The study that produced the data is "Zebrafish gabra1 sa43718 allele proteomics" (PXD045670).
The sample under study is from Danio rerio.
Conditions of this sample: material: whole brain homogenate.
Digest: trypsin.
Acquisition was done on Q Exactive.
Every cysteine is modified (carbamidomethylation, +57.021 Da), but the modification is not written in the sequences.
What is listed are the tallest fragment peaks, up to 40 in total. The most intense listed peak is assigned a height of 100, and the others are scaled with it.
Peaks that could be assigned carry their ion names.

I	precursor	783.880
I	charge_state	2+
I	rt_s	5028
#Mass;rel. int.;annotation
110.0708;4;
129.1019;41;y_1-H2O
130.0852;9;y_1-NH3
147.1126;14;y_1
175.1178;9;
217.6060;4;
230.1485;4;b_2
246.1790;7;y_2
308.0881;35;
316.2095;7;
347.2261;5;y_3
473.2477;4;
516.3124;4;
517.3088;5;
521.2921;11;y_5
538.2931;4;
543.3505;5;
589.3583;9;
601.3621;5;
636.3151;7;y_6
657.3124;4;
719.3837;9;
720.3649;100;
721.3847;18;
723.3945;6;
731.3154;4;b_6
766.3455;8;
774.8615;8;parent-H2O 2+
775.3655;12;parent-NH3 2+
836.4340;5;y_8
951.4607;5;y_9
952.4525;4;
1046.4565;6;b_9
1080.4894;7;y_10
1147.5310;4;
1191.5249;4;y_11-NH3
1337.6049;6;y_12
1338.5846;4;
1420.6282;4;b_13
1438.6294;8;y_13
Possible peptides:
* KTEQEDSLDSSTVK, confident
Mods: none | Elemental formula: C63H107N17O29 | Intensity explained: 40% | Bond coverage: 10 of 13 | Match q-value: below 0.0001 | From protein: Microtubule-associated protein 1A isoform X1 (map1aa, A0A8M1QUZ1) | Protein positions: 1462-1475 | Species: Danio rerio | Observed mass: 1565.745 Da | Residues the ladder does not order: E3-Q4, S7-L8